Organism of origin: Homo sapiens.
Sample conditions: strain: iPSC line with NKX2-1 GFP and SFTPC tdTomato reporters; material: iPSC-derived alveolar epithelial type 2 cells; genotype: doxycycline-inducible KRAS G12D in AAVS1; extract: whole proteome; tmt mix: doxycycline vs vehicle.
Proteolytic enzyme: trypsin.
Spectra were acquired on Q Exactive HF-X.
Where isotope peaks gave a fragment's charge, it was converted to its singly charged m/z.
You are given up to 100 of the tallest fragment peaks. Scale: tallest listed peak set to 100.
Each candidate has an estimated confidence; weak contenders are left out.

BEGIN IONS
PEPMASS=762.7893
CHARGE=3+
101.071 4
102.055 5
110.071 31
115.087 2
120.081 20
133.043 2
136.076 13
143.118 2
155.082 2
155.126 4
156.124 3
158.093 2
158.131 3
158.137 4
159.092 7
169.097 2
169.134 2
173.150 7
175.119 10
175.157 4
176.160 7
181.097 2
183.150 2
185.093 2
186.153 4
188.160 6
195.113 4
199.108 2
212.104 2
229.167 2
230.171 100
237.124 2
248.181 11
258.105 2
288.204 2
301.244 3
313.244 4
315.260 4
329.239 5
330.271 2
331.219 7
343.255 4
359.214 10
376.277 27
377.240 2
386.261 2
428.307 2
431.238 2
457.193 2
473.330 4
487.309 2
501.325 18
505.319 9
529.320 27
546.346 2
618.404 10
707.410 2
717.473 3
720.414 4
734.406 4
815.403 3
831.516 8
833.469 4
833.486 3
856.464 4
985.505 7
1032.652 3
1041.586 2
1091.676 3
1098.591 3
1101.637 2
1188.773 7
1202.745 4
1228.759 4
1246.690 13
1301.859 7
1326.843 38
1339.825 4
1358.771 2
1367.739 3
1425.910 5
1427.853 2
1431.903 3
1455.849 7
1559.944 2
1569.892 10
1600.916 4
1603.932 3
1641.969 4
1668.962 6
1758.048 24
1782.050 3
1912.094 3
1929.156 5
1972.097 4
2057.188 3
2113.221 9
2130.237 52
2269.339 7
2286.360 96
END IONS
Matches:
  [+229.1629]-EGLPTEEIK[+229.1629]NVLEK[+229.1629] | 0.99
PTMs: a TMT 6/10/11-plex tag on the N-terminus, a TMT 6/10/11-plex tag on K9 and a TMT 6/10/11-plex tag on K14
Elemental formula: C94[13C]12H179N20[15N]3O31
Precursor mass error: +0.4 ppm
Matched intensity: 50%
Bonds covered: 11 of 13
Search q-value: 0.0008
From protein: Utrophin (UTRN, P46939)
Location: 762-775
Protein's organism: Homo sapiens
Identified fragments:
m/z 102.055: imm(E)
m/z 230.171: tag ion
m/z 331.219: a1
m/z 359.214: b1
m/z 376.277: y1
m/z 457.193: internal-PTEE
m/z 487.309: y2-H2O
m/z 501.325: a3
m/z 505.319: y2
m/z 529.320: b3
m/z 618.404: y3
m/z 717.473: y4
m/z 831.516: y5
m/z 856.464: b6
m/z 985.505: b7
m/z 1098.591: b8
m/z 1188.773: y6
m/z 1301.859: y7
m/z 1427.853: a9
m/z 1455.849: b9
m/z 1559.944: y9
m/z 1569.892: b10
m/z 1668.962: b11
m/z 1758.048: y11
m/z 1782.050: b12
m/z 2286.360: prec